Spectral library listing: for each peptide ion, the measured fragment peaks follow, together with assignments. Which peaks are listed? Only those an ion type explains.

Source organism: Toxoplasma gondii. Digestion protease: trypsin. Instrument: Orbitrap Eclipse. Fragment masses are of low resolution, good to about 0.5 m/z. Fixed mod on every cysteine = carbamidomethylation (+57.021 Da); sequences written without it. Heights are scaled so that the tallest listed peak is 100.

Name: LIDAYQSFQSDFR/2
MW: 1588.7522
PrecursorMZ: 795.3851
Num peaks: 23
120.08 27 immonium F
136.03 31 immonium Y
175.08 37 y1
199.22 74 a2
227.18 38 b2
322.23 70 y2
342.28 80 b3
413.33 32 b4
524.23 22 y4
635.42 18 y5-NH3
652.36 22 y5
786.61 18 precursor-H2O^2+
791.59 19 b7
799.54 41 y6
800.52 17 y6 isotope
886.50 100 y7
887.58 48 y7 isotope
997.58 24 y8-NH3
1014.52 75 y8
1015.55 44 y8 isotope
1177.62 32 y9
1363.74 56 y11
1364.69 58 y11 isotope
Confidence: firm, 99%

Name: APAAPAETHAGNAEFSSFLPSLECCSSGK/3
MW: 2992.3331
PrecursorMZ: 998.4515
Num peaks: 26
120.10 6 immonium F
141.08 8 a2
169.12 16 b2
240.13 28 b3
311.18 21 b4
538.37 6 y5
544.88 4 b12^2+
562.95 25 y10^2+
644.93 16 b14^2+
698.32 9 y6
718.38 5 b15^2+
753.03 11 b16-H2O^2+
796.65 12 b17-H2O^2+
805.59 9 b17^2+
827.33 9 y7
879.15 4 b18^2+
940.38 6 y8
1027.54 9 y9 or b21^2+
1124.57 100 y10
1125.59 49 y10 isotope
1237.67 10 y11
1238.72 6 y11 isotope
1342.36 12 y25^2+
1384.72 6 y12
1385.70 5 y12 isotope
1471.77 4 y13
Confidence: firm, 99%

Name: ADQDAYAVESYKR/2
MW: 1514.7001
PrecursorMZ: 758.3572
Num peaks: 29
136.06 55 immonium Y
175.12 18 y1
187.06 11 b2
315.21 14 b3
412.21 8 b4-H2O
413.26 9 b4-NH3
430.22 13 b4
483.23 8 b5-H2O
501.21 24 b5
553.38 27 y4
554.42 9 y4 isotope
636.33 11 a6
664.25 11 b6
682.43 40 y5
683.46 15 y5 isotope
718.33 10 b7-NH3
723.03 12 y12^2+
749.22 16 precursor-H2O^2+
750.25 24 precursor-NH3^2+
781.61 48 y6
782.53 15 y6 isotope
852.57 100 y7
853.64 33 y7 isotope
1015.68 63 y8
1016.72 38 y8 isotope
1086.65 33 y9
1087.75 14 y9 isotope
1201.75 30 y10
1202.70 14 y10 isotope
Confidence: firm, 99%